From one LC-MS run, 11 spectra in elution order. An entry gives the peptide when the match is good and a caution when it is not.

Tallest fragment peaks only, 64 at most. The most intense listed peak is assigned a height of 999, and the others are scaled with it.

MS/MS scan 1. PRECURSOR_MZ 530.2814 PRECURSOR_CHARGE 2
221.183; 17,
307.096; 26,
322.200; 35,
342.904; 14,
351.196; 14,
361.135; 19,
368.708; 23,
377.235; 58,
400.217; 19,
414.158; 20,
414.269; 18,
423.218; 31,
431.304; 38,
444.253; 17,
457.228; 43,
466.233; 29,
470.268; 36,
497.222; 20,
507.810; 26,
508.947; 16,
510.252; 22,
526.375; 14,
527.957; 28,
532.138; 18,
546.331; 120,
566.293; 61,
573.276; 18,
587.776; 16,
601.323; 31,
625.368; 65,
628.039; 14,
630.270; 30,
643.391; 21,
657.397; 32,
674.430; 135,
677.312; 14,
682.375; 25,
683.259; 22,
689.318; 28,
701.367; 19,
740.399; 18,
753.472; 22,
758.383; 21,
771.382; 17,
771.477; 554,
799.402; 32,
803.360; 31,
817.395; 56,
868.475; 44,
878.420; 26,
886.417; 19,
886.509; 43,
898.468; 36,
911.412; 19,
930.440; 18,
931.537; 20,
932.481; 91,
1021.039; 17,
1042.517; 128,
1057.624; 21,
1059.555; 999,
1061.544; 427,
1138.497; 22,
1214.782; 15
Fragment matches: 431.304 (y3), 546.331 (y4), 674.430 (y5), 771.477 (y6), 886.509 (y7), 457.228 (b7++), 657.397 (y5-NH3), 753.472 (y6-H2O), 377.235 (y6-H2O++), 1059.555 (prec)
Assignment: (ac)-MDPKDRKK
Estimated confidence: high, 99%
Modified residues: acetylation on the N-terminus
Bond coverage: 6 of 7
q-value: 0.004

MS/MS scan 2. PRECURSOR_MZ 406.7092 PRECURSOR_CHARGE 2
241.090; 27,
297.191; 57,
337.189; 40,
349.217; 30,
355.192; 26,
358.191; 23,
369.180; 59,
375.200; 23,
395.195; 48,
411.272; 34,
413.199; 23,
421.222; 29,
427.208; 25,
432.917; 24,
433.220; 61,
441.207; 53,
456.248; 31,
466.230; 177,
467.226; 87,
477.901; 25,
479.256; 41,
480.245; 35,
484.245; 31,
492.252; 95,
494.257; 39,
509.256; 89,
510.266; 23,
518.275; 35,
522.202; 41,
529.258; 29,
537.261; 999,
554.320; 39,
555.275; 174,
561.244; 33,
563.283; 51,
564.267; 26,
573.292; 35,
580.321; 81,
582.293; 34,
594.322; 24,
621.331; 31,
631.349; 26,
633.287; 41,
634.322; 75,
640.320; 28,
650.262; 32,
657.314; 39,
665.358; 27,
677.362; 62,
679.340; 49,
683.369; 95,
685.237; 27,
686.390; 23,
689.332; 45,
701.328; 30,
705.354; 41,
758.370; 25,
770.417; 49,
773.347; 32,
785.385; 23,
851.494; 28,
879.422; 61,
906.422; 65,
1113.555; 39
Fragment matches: 555.275 (y6), 683.369 (y7), 355.192 (b3), 456.248 (b4), 640.320 (b6), 537.261 (y6-H2O), 665.358 (y7-H2O), 337.189 (b3-H2O), 679.340 (b7-H2O)
Assignment: EKPTPSGP
Estimated confidence: fairly high, 90%
Modified residues: none
Bond coverage: 5 of 7

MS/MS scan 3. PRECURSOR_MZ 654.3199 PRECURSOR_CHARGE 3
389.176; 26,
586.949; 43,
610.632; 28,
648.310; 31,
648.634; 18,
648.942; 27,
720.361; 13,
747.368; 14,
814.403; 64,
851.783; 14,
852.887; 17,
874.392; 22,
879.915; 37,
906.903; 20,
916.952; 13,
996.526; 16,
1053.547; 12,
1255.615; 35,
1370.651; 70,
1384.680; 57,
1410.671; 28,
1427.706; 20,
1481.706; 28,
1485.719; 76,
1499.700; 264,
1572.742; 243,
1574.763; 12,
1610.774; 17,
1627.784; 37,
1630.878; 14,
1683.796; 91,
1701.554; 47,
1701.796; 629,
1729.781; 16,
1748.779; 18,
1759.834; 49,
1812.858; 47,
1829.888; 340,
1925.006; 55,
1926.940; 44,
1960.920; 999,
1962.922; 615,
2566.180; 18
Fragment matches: 1255.615 (y11), 1384.680 (y12), 1485.719 (y13), 1572.742 (y14), 1701.796 (y15), 1829.888 (y16), 610.632 (y16+++), 389.176 (b3), 879.915 (b15++), 1053.547 (y9-NH3), 1683.796 (y15-H2O), 1812.858 (y16-NH3), 648.310 (prec-H2O+++), 648.634 (prec-NH3+++), 1960.920 (prec)
Assignment: MKESTENAPRTRLEDPS
Estimated confidence: fairly high, 90%
Modified residues: none
Bond coverage: 7 of 16
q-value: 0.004

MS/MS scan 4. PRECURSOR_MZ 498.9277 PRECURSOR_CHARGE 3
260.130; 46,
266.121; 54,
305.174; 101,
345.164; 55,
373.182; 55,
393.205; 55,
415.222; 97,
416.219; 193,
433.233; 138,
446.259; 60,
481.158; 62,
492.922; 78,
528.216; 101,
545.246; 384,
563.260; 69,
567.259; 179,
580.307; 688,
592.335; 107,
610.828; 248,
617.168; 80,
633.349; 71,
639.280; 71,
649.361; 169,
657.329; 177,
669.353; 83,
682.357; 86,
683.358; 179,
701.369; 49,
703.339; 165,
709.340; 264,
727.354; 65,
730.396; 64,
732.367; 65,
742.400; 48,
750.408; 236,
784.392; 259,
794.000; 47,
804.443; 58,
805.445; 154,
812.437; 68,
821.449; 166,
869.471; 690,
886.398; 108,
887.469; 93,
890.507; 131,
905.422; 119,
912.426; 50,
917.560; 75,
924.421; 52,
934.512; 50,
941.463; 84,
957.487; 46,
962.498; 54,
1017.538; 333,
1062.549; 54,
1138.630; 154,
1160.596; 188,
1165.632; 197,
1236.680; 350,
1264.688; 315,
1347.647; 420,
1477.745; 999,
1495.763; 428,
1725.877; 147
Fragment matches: 305.174 (y3), 433.233 (y4), 580.307 (y5), 750.408 (y7), 821.449 (y8), 1236.680 (y11), 683.358 (y12++), 373.182 (b6++), 1062.549 (b9), 415.222 (y4-H2O), 416.219 (y4-NH3), 528.216 (b4-H2O), 727.354 (b6-H2O), 784.392 (b7-H2O), 492.922 (prec-H2O+++)
Assignment: EEMRKAGIFQSAK
Estimated confidence: high, 98%
Modified residues: none
Bond coverage: 7 of 12
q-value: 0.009

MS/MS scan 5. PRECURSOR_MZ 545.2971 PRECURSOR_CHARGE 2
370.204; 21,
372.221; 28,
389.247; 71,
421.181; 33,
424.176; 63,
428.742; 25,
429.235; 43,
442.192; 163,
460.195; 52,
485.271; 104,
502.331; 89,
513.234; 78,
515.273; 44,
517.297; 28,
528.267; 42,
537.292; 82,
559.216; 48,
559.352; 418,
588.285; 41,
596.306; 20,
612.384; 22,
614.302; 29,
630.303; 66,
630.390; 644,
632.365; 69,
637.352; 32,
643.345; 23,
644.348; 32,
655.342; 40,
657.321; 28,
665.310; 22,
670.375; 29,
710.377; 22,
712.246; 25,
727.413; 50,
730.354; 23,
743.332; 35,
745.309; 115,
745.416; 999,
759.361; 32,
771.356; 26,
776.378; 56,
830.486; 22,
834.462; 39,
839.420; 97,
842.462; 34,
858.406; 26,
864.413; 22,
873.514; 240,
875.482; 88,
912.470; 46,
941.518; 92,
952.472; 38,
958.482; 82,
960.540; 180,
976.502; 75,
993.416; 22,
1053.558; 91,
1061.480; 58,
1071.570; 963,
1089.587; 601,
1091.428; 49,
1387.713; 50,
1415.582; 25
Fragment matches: 389.247 (y3), 502.331 (y4), 559.352 (y5), 630.390 (y6), 745.416 (y7), 873.514 (y8), 960.540 (y9), 460.195 (b4), 958.482 (b9), 372.221 (y3-NH3), 612.384 (y6-H2O), 727.413 (y7-H2O), 428.742 (y8-NH3++), 442.192 (b4-H2O), 513.234 (b5-H2O), 839.420 (b8-H2O), 1089.587 (prec)
Assignment: ESKDAGIRTL
Estimated confidence: high, 99%
Modified residues: none
Bond coverage: 8 of 9
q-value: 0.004

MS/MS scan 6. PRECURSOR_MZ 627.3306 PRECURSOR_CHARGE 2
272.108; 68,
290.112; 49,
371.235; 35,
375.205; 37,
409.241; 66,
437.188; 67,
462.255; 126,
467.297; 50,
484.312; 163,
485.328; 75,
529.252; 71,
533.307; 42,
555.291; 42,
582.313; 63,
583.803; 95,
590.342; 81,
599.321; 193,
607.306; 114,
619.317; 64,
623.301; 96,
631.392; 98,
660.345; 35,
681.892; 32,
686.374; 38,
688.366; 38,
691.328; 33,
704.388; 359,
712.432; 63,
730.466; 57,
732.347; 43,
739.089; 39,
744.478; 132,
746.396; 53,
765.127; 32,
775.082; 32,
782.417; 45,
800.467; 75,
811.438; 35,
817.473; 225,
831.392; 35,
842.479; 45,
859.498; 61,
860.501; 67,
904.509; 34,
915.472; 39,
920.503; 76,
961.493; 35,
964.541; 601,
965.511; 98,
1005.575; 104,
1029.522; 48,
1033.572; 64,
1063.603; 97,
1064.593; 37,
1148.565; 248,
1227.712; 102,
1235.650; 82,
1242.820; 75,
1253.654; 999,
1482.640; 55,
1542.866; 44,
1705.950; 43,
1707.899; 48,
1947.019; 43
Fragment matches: 462.255 (y4), 590.342 (y5), 704.388 (y6), 817.473 (y7), 409.241 (y7++), 964.541 (y8), 1063.603 (y9), 290.112 (b3), 437.188 (b4), 920.503 (b8), 1033.572 (b9), 686.374 (y6-H2O), 800.467 (y7-NH3), 272.108 (b3-H2O), 1253.654 (prec), 371.235 (internal NKK)
Assignment: CSVFINKKIDS
Estimated confidence: high, 99%
Modified residues: none
Bond coverage: 8 of 10
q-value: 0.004

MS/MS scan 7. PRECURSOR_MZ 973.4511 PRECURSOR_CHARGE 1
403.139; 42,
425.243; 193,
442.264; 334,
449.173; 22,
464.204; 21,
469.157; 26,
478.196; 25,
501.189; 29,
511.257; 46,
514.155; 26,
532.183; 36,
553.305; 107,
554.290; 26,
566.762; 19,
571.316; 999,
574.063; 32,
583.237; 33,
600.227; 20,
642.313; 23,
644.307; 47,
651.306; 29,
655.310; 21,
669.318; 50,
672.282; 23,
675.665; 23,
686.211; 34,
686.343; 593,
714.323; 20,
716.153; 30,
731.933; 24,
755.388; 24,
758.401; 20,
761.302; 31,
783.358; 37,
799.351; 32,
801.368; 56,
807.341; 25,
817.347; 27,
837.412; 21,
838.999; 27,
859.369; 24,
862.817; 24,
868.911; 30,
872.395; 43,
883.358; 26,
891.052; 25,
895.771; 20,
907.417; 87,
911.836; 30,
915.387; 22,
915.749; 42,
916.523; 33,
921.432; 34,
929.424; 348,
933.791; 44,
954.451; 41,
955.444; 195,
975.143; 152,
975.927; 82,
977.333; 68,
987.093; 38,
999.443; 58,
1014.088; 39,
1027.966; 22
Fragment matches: 571.316 (y5), 686.343 (y6), 801.368 (y7), 872.395 (y8), 403.139 (b4), 532.183 (b5), 799.351 (b8), 425.243 (y4-NH3), 553.305 (y5-H2O), 554.290 (y5-NH3), 669.318 (y6-NH3), 783.358 (y7-H2O), 955.444 (prec-H2O)
Assignment: TADDEPLGR
Estimated confidence: fairly high, 95%
Modified residues: none
Bond coverage: 6 of 8
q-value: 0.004

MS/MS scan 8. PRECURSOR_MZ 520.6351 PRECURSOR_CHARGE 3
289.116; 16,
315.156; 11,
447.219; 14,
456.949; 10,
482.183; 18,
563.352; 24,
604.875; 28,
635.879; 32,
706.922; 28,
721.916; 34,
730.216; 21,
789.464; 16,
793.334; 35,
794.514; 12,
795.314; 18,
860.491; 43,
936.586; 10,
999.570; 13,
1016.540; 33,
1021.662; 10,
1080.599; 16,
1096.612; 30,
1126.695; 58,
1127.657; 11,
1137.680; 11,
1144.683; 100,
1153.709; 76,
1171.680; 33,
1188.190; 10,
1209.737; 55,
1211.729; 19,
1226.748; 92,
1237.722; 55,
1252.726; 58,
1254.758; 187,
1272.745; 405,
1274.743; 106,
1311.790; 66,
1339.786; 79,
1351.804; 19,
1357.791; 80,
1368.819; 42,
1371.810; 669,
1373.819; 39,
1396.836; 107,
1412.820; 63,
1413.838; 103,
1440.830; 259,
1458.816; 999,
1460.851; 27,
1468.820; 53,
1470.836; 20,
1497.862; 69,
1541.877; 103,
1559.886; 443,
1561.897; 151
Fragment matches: 789.464 (y6), 860.491 (y7), 1144.683 (y9), 1272.745 (y10), 1371.810 (y11), 1254.758 (b11), 1440.830 (b12), 999.570 (y8-NH3), 1127.657 (y9-NH3), 1237.722 (b11-NH3), 1559.886 (prec)
Assignment: TSVQKRAIRTLWT
Estimated confidence: fairly high, 95%
Modified residues: none
Bond coverage: 7 of 12
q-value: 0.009

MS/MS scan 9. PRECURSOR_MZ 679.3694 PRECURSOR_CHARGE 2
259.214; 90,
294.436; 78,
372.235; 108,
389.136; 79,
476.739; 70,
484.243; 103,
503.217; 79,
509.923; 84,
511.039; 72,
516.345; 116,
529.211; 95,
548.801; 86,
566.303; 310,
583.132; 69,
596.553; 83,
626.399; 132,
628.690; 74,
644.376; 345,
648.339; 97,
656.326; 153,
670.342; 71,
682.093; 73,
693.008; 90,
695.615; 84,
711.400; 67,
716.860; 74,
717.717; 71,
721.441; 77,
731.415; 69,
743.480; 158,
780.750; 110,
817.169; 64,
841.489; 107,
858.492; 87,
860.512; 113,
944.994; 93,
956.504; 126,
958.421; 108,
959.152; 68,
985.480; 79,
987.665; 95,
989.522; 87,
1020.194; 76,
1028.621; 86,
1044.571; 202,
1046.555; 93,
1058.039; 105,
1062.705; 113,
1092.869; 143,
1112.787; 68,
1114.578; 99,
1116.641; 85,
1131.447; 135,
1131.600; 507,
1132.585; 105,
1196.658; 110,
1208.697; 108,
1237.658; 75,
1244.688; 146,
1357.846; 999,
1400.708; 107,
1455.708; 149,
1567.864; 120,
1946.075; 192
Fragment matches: 516.345 (y4), 743.480 (y6), 372.235 (y6++), 858.492 (y7), 1044.571 (y9), 1131.600 (y10), 566.303 (y10++), 1244.688 (y11), 841.489 (y7-NH3), 1114.578 (y10-NH3), 476.739 (b9-H2O++)
Assignment: (ac)-ALSDADVQKQIK
Estimated confidence: fairly high, 95%
Modified residues: acetylation on the N-terminus
Bond coverage: 6 of 11
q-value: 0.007

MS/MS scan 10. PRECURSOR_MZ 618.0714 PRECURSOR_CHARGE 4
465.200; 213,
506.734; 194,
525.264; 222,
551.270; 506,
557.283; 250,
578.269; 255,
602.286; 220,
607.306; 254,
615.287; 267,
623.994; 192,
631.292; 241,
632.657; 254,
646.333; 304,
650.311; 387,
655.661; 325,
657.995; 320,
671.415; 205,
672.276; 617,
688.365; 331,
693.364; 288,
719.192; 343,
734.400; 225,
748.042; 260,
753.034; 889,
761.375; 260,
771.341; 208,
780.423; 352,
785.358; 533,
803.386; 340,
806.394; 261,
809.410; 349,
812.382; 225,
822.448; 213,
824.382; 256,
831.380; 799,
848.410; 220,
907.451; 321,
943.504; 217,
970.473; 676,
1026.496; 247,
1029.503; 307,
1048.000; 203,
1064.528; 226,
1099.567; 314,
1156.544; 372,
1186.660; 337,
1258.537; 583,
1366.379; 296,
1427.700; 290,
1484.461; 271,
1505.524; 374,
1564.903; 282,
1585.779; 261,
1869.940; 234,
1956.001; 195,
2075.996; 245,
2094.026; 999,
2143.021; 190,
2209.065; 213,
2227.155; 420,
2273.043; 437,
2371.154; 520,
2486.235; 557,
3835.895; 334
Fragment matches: -
Assignment: not identified

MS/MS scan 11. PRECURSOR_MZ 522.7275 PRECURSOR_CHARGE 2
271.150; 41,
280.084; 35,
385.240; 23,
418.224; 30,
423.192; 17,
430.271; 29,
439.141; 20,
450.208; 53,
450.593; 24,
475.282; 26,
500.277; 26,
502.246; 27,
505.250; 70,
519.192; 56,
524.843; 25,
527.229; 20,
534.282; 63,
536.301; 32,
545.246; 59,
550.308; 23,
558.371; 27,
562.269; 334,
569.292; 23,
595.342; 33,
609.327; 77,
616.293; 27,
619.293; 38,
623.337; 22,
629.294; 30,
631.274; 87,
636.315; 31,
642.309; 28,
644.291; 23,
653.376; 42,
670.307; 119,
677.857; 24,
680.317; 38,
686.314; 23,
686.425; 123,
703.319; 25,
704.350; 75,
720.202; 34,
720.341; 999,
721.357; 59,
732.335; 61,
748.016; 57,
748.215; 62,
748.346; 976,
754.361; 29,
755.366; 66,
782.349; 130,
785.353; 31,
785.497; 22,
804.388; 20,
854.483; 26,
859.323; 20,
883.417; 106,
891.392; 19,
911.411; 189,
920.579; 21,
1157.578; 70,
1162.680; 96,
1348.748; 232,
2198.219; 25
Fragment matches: 271.150 (b2), 418.224 (b3), 505.250 (b4), 562.269 (b5), 748.346 (b6), 911.411 (b7), 545.246 (b5-NH3), 883.417 (a7)
Assignment: NRFSGWYD
Estimated confidence: fairly high, 95%
Modified residues: none
Bond coverage: 6 of 7
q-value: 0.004

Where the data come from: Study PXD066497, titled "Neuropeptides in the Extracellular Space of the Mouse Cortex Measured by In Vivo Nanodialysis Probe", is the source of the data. Organism(s): Mus musculus. Neuropeptides in the extracellular space of mouse primary somatosensory cortex were sampled in vivo with a membrane-free silicon nanodialysis probe and analysed by LC-MS (DDA-PASEF discovery, PRM-PASEF targeted). Somatosensory cortex tissue extracts were analysed by DDA to build a spectral library and to compare peptides with local mRNA expression. Dialysate: collected in capillaries, C18 ZipTip cleanup. Tissue: three-step extraction (water, acidified acetone, 0.25% formic acid). nanoElute C18 column (75 µm x 150 mm), 0.1% formic acid/acetonitrile gradient, timsTOF Pro, DDA-PASEF or PRM-PASEF. The peptides were analyzed without enzymatic digestion. The experiment used timsTOF Pro as its mass spectrometer.